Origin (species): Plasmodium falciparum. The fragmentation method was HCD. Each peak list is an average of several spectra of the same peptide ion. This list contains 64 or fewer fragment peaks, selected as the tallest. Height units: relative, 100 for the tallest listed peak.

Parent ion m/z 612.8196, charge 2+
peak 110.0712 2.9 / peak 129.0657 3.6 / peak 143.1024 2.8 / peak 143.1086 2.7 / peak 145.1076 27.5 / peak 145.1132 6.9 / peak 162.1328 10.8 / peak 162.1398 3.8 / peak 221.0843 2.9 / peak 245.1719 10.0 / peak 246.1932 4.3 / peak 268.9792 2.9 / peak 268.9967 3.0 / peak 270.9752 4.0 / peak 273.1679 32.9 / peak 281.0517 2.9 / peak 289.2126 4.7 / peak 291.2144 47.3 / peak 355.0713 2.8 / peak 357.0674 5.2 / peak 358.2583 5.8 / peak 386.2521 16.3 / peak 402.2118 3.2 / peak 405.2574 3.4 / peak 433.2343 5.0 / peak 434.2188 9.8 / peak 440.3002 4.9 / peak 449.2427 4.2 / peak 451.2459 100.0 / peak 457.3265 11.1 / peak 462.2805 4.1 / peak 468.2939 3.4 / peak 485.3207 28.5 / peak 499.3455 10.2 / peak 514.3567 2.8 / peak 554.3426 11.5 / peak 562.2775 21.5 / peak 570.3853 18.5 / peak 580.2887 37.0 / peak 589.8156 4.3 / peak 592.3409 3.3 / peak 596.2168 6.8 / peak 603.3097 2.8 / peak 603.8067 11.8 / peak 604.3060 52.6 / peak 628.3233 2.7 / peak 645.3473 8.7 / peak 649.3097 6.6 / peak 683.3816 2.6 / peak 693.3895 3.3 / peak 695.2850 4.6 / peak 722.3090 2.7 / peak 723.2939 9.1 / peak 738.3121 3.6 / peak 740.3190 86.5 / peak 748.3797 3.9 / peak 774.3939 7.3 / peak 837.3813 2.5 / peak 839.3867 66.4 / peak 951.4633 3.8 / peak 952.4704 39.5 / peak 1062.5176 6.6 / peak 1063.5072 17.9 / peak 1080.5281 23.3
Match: [iTRAQ4plex]-QIVC[Carbamidomethyl]EC[Carbamidomethyl]K[iTRAQ4plex]
Posterior probability: 0.99
Also possible: none
Mods: an iTRAQ 4-plex tag on the N-terminus, carbamidomethylation on C4, carbamidomethylation on C6 and an iTRAQ 4-plex tag on K7; Matched intensity: 73%; Bond coverage: 6 of 6
Peaks accounted for:
291.2144,y1
451.2459,y2
580.2887,y3
740.3190,y4
839.3867,y5
952.4704,y6
273.1679,b1
386.2521,b2
485.3207,b3
645.3473,b4
774.3939,b5
433.2343,y2-H2O
434.2188,y2-NH3
562.2775,y3-H2O
722.3090,y4-H2O
723.2939,y4-NH3
468.2939,b3-NH3
628.3233,b4-NH3
245.1719,a1
358.2583,a2
457.3265,a3
604.3060,precursor-NH3++
145.1076,whole tag